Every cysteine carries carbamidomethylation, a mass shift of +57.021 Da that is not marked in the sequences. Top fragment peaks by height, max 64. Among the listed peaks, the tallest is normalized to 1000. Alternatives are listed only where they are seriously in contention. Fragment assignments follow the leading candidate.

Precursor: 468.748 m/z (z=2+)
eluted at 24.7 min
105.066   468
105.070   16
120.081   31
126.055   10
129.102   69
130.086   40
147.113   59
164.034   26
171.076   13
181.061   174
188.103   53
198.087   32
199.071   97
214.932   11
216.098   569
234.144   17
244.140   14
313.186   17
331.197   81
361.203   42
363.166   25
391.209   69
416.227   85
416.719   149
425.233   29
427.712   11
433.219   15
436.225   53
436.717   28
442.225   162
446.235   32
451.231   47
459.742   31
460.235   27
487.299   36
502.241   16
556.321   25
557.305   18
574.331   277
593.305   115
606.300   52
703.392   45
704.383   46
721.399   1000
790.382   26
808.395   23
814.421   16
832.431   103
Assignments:
- 147.113: y(1)
- 234.144: y(2)
- 331.197: y(3)
- 487.299: y(4)
- 574.331: y(5)
- 721.399: y(6)
- 361.203: y(6)^2
- 425.233: y(7)^2
- 216.098: b(2)
- 363.166: b(3)
- 606.300: b(5)
- 790.382: b(7)
- 129.102: y(1)-H2O
- 130.086: y(1)-NH3
- 313.186: y(3)-H2O
- 556.321: y(5)-H2O
- 557.305: y(5)-NH3
- 703.392: y(6)-H2O
- 832.431: y(7)-NH3
- 416.227: y(7)-H2O^2
- 416.719: y(7)-NH3^2
- 198.087: b(2)-H2O
- 199.071: b(2)-NH3
- 188.103: a(2)
- 459.742: p-H2O^2
- 460.235: p-NH3^2
- 244.140: int SR
- 391.209: int FSR
- 120.081: Imm-F
Proposed peptides:
* SQFSRPSK [99%]
PTMs: none
Monoisotopic mass: 935.4825 Da
Explained intensity: 71%
Bonds covered: 7 of 7
Protein: Target of EGR1 protein 1 (Toe1, Q9D2E2)
Protein positions: 491-498
Residues whose order the peaks leave open: none

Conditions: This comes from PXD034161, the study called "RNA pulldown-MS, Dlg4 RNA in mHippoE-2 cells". In terms of species, the sample is from Mus musculus. Sample details: strain: mHippoE-2; material: hippocampal cell line lysate; extract: RNA pulldown, streptavidin-agarose, biotin elution. The proteins underwent trypsin digestion. The spectra were recorded on Q Exactive HF.